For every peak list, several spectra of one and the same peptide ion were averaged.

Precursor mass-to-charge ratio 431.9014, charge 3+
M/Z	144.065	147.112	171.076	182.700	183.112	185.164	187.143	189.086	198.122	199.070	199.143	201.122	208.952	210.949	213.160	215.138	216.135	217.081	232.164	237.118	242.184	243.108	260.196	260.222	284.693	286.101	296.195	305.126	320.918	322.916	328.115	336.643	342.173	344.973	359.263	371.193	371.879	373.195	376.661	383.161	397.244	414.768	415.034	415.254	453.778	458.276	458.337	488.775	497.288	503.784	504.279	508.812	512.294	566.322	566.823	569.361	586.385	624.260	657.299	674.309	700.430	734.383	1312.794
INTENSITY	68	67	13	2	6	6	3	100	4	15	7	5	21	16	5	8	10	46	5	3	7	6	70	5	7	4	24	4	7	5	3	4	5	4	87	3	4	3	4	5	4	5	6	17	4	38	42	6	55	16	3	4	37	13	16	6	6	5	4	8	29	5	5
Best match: DTSK[Hex]NQVVLK (near certain, 99%)
Formula: C54H96N14O22; Calculated monoisotopic mass: 1292.6824 Da; Order taken from the database: D1-T2, S3-K4, Q6-V7
Peak assignments: 147.112 is y1; 260.196 is y2; 359.263 is y3; 586.385 is y5; 700.430 is y6; 217.081 is b2; 242.184 is y2-18; 569.361 is y5-17; 199.070 is b2-18; 286.101 is b3-18; 189.086 is a2; 185.164 is internal-VL-28; 199.143 is internal-VV; 213.160 is internal-VL; 243.108 is internal-NQ; 342.173 is internal-NQV

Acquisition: Fragmentation = HCD.